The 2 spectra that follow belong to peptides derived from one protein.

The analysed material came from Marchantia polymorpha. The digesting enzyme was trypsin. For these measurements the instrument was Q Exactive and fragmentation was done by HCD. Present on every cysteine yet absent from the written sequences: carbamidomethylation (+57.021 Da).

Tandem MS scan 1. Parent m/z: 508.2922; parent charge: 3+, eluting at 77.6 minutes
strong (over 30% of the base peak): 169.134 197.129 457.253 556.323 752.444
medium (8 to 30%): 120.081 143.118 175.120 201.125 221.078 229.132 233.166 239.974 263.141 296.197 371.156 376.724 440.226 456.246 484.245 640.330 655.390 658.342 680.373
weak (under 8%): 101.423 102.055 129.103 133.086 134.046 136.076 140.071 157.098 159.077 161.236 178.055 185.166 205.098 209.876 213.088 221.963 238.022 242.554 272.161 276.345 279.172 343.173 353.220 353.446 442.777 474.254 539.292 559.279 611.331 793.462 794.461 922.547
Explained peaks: a1 (102.055), internal VG-CO (129.103), internal VG (157.098), internal TG (159.077), internal PV-CO (169.134), y1 (175.120), internal PV (197.129), b2-H2O (213.088), y4++ (229.132), internal TGI (272.161), internal PVV (296.197), y3-NH3 (343.173), b4-H2O (371.156), y7++ (376.724), y4-NH3 (440.226), y4 (457.253), b5-H2O (484.245), y5-NH3 (539.292), y5 (556.323), b7-H2O (640.330), y6 (655.390), b7 (658.342), y7 (752.444), y9 (922.547)
Sequence: ETTGIVGLPVVPNAR 99%

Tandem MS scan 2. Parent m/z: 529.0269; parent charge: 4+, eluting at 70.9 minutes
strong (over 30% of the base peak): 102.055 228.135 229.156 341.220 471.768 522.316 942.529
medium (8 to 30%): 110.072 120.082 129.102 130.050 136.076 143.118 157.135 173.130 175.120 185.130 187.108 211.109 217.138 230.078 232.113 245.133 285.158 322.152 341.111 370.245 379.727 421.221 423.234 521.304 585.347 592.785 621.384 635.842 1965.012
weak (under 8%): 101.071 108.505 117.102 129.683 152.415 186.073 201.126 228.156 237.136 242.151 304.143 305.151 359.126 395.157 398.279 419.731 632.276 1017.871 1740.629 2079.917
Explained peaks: imm. Q (101.071), imm. E (102.055), imm. H (110.072), y1 (175.120), b2-NH3 (211.109), internal IM-CO (217.138), b2 (228.135), internal ND (230.078), internal HV (237.136), internal QI (242.151), internal IM (245.133), internal PSH-H2O (304.143), internal PSH (322.152), b3 (341.220), y6++ (379.727), internal VPSH (421.221), y8++ (471.768), y9++ (521.304), y4 (522.316), b5 (585.347), y5 (621.384), y11++ (635.842), y8 (942.529)
Sequence: VQIMIEENDVPSHVPLHR 99%

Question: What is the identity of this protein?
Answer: NADH dehydrogenase [ubiquinone] 1 alpha subcomplex subunit 5 (AXG93_2024s1100, A0A176VJ67).

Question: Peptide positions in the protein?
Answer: ETTGIVGLPVVPNAR (16-30), VQIMIEENDVPSHVPLHR (117-134).

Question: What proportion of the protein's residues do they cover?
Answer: 33 of 134 residues; coverage 25%.